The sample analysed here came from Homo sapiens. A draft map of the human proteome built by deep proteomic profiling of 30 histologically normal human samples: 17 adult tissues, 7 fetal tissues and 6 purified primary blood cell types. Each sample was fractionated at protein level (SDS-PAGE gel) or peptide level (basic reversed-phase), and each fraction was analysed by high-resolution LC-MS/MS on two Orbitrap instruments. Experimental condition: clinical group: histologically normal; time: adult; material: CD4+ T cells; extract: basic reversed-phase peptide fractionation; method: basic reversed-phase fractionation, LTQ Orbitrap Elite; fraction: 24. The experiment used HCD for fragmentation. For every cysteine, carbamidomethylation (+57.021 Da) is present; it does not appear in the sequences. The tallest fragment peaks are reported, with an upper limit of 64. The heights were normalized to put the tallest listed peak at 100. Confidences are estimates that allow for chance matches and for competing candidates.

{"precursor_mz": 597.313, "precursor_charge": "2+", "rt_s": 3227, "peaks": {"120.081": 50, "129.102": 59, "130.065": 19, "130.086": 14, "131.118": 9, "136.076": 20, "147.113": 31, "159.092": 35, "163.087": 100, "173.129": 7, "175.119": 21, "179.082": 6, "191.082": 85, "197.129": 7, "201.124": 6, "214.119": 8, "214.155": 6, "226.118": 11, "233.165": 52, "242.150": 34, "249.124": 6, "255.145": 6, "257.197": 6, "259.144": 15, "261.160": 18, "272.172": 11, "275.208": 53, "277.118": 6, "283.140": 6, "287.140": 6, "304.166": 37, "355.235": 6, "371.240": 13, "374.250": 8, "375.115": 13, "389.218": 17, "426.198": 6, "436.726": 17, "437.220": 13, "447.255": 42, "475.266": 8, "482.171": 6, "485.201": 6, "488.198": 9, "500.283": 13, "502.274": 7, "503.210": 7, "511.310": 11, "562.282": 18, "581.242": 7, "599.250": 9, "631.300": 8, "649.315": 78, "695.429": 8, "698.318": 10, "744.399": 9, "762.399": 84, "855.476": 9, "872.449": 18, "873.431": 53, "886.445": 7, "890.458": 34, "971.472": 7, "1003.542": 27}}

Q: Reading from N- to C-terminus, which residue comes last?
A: Lysine [K].

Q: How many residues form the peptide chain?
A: Residues: 10.

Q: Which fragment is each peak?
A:
147.113	y1+
275.208	y2+
447.255	y4+
562.282	y5+
649.315	y6+
762.399	y7+
890.458	y8+
1003.542	y9+
502.274	y9++
191.082	b1+
304.166	b2+
129.102	y1-H2O+
130.086	y1-NH3+
257.197	y2-H2O+
631.300	y6-H2O+
872.449	y8-H2O+
873.431	y8-NH3+
436.726	y8-H2O++
437.220	y8-NH3++
163.087	a1+
173.129	int(LS-CO)
201.124	int(LS)
214.155	int(LQ-CO)
242.150	int(LQ)
355.235	int(LQL)
375.115	int(SDGD)
120.081	immonium F

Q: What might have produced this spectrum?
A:
#1 [+43.0058]-FLQLSDGDKK: 99%

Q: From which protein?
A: Dedicator of cytokinesis protein 2 (DOCK2, Q92608), residues 1787 to 1796.

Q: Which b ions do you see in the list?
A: b1 and b2.

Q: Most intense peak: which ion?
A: The peak at m/z 163.087 is assigned to a1+, which represents the first residue (F), charge 1+, minus CO.